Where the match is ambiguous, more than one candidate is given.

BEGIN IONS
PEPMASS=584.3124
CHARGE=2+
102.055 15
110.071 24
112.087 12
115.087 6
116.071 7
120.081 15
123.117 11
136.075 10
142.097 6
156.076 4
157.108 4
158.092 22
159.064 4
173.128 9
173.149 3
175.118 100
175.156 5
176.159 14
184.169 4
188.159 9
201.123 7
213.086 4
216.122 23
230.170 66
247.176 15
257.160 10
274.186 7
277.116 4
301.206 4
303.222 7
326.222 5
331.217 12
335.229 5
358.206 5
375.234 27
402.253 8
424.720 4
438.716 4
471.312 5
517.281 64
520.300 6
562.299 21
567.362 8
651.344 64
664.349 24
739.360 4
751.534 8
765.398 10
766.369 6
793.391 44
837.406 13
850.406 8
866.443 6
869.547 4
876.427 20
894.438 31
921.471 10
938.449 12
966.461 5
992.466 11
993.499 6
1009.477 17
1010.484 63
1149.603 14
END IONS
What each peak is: [(175.118, "y1"), (230.170, "cleaved tag"), (517.281, "b3"), (651.344, "y5"), (793.391, "b5"), (894.438, "b6"), (375.234, "y3"), (664.349, "b4"), (158.092, "y1-NH3"), (876.427, "b6-H2O"), (102.055, "imm E"), (120.081, "imm F"), (837.406, "y7"), (331.217, "b1"), (112.087, "imm R-NH3"), (257.160, "y2-NH3"), (765.398, "a5"), (173.128, "internal TV-CO"), (402.253, "b2"), (201.123, "internal TV"), (303.222, "a1"), (274.186, "y2"), (866.443, "a6"), (993.499, "b7"), (766.369, "y6"), (358.206, "y3-NH3"), (277.116, "internal FE"), (157.108, "y1-H2O")]
Peptide call: (+229.16)-TADFETVR, very strong
Elemental formula: C48[13C]4H83N12[15N]O17 | Theoretical neutral mass: 1166.6134 Da | Bonds covered: 7 of 7 | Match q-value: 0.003 | From protein: Uncharacterized protein (NEMVEDRAFT_v1g186733, A7S7W1) | Residues: 207-214 | Termini: one end was not made by the enzyme | Stretches of unproven order: none

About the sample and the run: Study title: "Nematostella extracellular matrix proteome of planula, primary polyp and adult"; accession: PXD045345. The sample was prepared from Nematostella vectensis. Sample conditions: material: decellularized mesoglea (extracellular matrix). The protease here was trypsin. Spectrometer: Q Exactive.